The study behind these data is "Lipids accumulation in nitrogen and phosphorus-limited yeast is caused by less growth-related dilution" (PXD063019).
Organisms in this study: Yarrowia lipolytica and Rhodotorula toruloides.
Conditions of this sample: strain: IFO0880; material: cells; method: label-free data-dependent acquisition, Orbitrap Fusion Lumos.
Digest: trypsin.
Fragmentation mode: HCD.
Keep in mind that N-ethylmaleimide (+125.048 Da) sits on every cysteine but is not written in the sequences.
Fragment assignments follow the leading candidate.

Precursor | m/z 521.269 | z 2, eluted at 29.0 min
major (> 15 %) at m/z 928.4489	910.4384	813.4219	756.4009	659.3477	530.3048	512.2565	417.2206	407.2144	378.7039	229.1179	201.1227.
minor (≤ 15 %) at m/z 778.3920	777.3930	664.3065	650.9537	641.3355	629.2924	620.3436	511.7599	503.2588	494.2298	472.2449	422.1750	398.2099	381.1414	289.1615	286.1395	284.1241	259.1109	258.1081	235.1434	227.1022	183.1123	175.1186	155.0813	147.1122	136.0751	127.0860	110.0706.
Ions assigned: 127.0860 is int(GP-28) | 155.0813 is int(GP) | 175.1186 is y1 | 201.1227 is a2 | 227.1022 is int(PE) | 229.1179 is b2 | 284.1241 is int(GPE) | 286.1395 is b3 | 289.1615 is y2 | 378.7039 is y6^2 | 398.2099 is y7-18^2 | 407.2144 is y7^2 | 417.2206 is y3 | 494.2298 is b5-18 | 530.3048 is y4 | 641.3355 is y5-18 | 659.3477 is y5 | 756.4009 is y6 | 813.4219 is y7 | 910.4384 is y8-18 | 928.4489 is y8
Call: IDGPEIQNR
How sure: very strong, 99%
Other possibilities: none
Modified residues: none
Elemental formula: C43H72N14O16
Theoretical neutral mass: 1040.5251 Da
Share of listed intensity explained: 80%
Cleavages seen: 8 of 8
Measured neutral mass: 1040.523 Da